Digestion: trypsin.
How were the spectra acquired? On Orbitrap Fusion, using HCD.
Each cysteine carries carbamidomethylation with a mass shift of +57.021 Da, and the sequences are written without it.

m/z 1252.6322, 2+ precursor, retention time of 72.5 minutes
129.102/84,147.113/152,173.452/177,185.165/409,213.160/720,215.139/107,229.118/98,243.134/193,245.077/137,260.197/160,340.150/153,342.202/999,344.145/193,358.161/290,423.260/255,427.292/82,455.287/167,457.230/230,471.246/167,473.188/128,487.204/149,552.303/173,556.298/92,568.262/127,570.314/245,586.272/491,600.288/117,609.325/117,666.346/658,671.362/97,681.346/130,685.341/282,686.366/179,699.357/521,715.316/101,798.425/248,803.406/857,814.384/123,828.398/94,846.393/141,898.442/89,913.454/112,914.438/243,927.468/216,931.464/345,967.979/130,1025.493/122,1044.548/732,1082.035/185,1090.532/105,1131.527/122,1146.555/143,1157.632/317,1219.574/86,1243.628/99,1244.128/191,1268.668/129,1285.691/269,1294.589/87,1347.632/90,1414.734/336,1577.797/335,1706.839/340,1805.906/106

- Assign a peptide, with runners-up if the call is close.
  VLEIDEVEYEQILQHGGEYLK - almost certain, 99%

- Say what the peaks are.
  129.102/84 [y1-H2O],147.113/152 [y1],173.452/177 [n/a],185.165/409 [a2],213.160/720 [b2],215.139/107 [int. LE-CO],229.118/98 [int. ID],243.134/193 [int. LE],245.077/137 [int. DE],260.197/160 [y2],340.150/153 [int. EID-H2O],342.202/999 [b3],344.145/193 [int. DEV],358.161/290 [int. EID],423.260/255 [y3],427.292/82 [a4],455.287/167 [b4],457.230/230 [int. IDEV],471.246/167 [int. LEID],473.188/128 [int. DEVE],487.204/149 [int. EIDE],552.303/173 [y4],556.298/92 [n/a],568.262/127 [n/a],570.314/245 [b5],586.272/491 [n/a],600.288/117 [n/a],609.325/117 [y5],666.346/658 [y6],671.362/97 [a6],681.346/130 [b6-H2O],685.341/282 [n/a],686.366/179 [n/a],699.357/521 [b6],715.316/101 [n/a],798.425/248 [b7],803.406/857 [y7],814.384/123 [n/a],828.398/94 [n/a],846.393/141 [n/a],898.442/89 [n/a],913.454/112 [y8-H2O],914.438/243 [y8-NH3],927.468/216 [b8],931.464/345 [y8],967.979/130 [y16^2+],1025.493/122 [y17^2+],1044.548/732 [y9],1082.035/185 [y18^2+],1090.532/105 [b9],1131.527/122 [n/a],1146.555/143 [y19^2+],1157.632/317 [y10],1219.574/86 [b10],1243.628/99 [parent-H2O^2+],1244.128/191 [parent-NH3^2+],1268.668/129 [y11-NH3],1285.691/269 [y11],1294.589/87 [n/a],1347.632/90 [b11],1414.734/336 [y12],1577.797/335 [y13],1706.839/340 [y14],1805.906/106 [y15]

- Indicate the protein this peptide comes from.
  Hydrogenase 4 accessory protein (hyfJ, A0AA86APS7, Sulfurospirillum multivorans), residues 45 to 65.

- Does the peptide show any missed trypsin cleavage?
  Count: 0.